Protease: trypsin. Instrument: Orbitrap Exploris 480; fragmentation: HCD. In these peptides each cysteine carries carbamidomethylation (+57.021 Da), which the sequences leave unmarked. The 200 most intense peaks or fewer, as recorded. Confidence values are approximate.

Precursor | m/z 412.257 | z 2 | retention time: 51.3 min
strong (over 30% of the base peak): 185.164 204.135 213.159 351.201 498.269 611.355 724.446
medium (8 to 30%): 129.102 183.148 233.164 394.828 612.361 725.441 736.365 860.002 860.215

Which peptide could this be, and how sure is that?
VLLFFGK 0.99

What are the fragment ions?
{"129.102": "y1-18", "185.164": "a2", "204.135": "y2", "213.159": "b2", "351.201": "y3", "498.269": "y4", "611.355": "y5", "612.361": "y5 M+1", "724.446": "y6"}